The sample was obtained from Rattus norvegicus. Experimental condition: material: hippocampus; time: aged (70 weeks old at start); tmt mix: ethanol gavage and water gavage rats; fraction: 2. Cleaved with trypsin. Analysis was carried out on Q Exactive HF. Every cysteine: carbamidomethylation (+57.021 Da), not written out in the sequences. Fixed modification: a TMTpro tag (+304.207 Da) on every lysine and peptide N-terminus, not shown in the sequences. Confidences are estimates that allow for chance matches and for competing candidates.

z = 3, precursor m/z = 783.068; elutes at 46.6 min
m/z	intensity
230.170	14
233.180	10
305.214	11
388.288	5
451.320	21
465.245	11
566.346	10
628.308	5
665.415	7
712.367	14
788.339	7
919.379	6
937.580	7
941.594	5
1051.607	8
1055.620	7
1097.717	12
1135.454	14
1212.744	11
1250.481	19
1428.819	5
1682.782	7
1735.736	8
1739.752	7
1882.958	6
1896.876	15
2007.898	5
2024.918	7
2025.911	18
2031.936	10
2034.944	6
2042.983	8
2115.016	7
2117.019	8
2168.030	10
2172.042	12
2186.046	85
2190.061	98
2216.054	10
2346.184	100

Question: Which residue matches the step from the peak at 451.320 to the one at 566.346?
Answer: They sit 115.026 apart, and that matches aspartate (D) (residue mass 115.027).

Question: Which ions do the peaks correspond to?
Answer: {"cleaved tag": 305.214, "y1+": 451.320, "b1+": 465.245, "y2+": 566.346, "b2+": 628.308, "y3+": 665.415, "b3+": 788.339, "b4+": 919.379, "y4+": 1097.717, "b6+": 1135.454, "y5+": 1212.744, "b7+": 1250.481, "y7+": 1428.819, "b8+": 1682.782, "y10+": 1882.958, "b10+": 1896.876}

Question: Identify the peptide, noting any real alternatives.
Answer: CYCMTDDKVDK [high, 99%]

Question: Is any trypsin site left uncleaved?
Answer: 1, on the C-terminal side of K8.